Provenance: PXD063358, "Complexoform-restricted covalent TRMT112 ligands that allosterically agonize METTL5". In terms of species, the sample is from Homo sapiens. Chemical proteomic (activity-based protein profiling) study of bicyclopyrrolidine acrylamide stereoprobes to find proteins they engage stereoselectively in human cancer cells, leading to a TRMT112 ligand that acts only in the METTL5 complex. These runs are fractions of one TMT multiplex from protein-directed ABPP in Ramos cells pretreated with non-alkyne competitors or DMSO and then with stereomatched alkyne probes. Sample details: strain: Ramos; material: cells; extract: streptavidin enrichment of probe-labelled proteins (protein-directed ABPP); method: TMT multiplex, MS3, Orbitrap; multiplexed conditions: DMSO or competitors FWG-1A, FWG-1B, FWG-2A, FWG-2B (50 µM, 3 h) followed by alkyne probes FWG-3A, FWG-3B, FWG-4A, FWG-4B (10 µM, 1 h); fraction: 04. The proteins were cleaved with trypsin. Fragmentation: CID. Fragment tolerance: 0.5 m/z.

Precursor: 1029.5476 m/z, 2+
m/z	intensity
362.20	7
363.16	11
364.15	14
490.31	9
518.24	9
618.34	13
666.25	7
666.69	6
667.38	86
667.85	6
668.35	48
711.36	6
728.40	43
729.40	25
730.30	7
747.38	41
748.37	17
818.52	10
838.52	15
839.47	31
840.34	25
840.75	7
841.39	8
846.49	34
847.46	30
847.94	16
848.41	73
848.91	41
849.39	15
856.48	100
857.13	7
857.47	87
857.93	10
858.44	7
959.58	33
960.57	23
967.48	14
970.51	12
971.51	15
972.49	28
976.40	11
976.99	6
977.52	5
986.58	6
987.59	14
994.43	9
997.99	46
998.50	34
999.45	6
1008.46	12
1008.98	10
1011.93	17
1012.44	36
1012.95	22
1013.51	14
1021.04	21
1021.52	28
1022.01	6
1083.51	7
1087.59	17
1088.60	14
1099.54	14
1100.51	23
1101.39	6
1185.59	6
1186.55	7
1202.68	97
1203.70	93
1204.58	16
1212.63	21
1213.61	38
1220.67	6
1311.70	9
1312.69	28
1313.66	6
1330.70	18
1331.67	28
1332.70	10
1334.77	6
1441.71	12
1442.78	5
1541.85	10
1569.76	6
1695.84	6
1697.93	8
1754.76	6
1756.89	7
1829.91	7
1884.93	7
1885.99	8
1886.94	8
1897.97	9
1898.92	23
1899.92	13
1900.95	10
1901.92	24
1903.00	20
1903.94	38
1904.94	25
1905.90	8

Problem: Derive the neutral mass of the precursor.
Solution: The neutral mass is 2057.081 Da, from (m/z − 1.00728) × 2.

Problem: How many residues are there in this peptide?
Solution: A total of 16 residues.

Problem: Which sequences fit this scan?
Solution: {"[TMTpro]-GQQEVLQDQPLSQGAR": "very strong"}

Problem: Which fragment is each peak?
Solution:
m/z 362.20: b1
m/z 490.31: b2
m/z 518.24: y5
m/z 618.34: b3
m/z 711.36: y7-NH3
m/z 728.40: y7
m/z 747.38: b4
m/z 748.37: b4+i
m/z 818.52: a5
m/z 838.52: y8-H2O
m/z 839.47: y8-NH3
m/z 846.49: b5
m/z 848.91: y15²⁺
m/z 856.48: y8
m/z 959.58: b6
m/z 960.57: b6+i
m/z 971.51: y9
m/z 1087.59: b7
m/z 1088.60: b7+i
m/z 1099.54: y10
m/z 1185.59: b8-NH3
m/z 1202.68: b8
m/z 1203.70: b8+i
m/z 1212.63: y11
m/z 1311.70: y12
m/z 1312.69: b9-H2O
m/z 1330.70: b9

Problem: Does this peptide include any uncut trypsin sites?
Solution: Zero missed sites.